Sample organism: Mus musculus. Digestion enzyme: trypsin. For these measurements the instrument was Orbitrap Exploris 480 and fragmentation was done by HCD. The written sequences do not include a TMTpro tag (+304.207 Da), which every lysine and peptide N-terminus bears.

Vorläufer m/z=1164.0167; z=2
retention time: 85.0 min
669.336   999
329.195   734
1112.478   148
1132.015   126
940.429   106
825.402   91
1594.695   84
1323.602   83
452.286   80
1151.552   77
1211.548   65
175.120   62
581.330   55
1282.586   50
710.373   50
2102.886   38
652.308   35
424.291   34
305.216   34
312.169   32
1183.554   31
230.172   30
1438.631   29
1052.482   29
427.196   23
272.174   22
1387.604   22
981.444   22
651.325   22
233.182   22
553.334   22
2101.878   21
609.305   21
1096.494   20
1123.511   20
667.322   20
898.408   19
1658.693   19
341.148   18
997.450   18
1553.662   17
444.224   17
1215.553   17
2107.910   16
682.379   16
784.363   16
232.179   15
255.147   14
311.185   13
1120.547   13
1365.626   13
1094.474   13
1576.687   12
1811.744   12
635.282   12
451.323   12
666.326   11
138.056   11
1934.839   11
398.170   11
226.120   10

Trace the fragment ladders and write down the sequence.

Since the precursor at m/z 1164.0167 has charge 2+, its neutral mass is 2326.019 Da.

y fragments, read from the C-terminus, starting with one water and one proton (19.018):
y1 175.120: +156.102 = R
y2 272.174: +97.054 = P
y3 329.195: +57.021 = G
y4 444.224: +115.029 = D
y6 669.336: +225.112 = a gap consistent with P + Q
y7 784.363: +115.027 = D
y8 898.408: +114.045 = N
y? 1215.553: +317.145 = an unresolved gap
y? 1387.604: +172.051 = a gap consistent with D + G
Subtract the last y ion from the whole peptide (MH+): 939.42 = an unresolved gap

b series (read from the N-terminus; start 1.007, a proton):
b1 452.286: +451.279 = F with the terminal +304.21
b2 581.330: +129.044 = E
b3 710.373: +129.043 = E
b4 825.402: +115.029 = D
b5 940.429: +115.027 = D
b6 997.450: +57.021 = G
b7 1112.478: +115.028 = D
b8 1211.548: +99.070 = V
b9 1282.586: +71.038 = A
b? 1658.693: +376.107 = an unresolved gap

Across the two ladders, b 1282.586 to the complement of y 898.408: 147.04 = M(+15.99)

The steps fix FEEDDGDVAM[Oxidation]ND[225.112]DGPR, where a mass stands for residues that they leave open.

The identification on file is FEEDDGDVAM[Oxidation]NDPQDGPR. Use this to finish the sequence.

Gap 225.112 -> PQ (225.111)
Its calculated mass is 2325.998 Da, and the precursor gives 2326.019.

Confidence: 99%
Assignments: y_1 = 175.120; PQ internal = 226.120; y_2-NH3 = 255.147; y_2 = 272.174; intact tag = 305.216; y_3-H2O = 311.185; y_3-NH3 = 312.169; y_3 = 329.195; DPQ internal = 341.148; PQDG internal = 398.170; a_1 = 424.291; y_4-NH3 = 427.196; y_4 = 444.224; b_1 = 452.286; a_2 = 553.334; b_2 = 581.330; y_6-H2O = 651.325; y_6-NH3 = 652.308; y_6 = 669.336; a_3 = 682.379; b_3 = 710.373; y_7 = 784.363; b_4 = 825.402; y_8 = 898.408; b_5 = 940.429; y_9-CH4SO = 981.444; b_6 = 997.450; y_10-CH4SO = 1052.482; b_7-H2O = 1094.474; b_7 = 1112.478; prec-CH4SO++ = 1132.015; y_11-CH4SO = 1151.552; a_8 = 1183.554; b_8 = 1211.548; y_11 = 1215.553; b_9 = 1282.586; y_13-CH4SO = 1323.602; b_10-CH4SO = 1365.626; y_13 = 1387.604; y_14-CH4SO = 1438.631; y_15-CH4SO = 1553.662; b_12-CH4SO = 1594.695; b_12 = 1658.693; y_17-CH4SO = 1811.744; b_15-CH4SO = 1934.839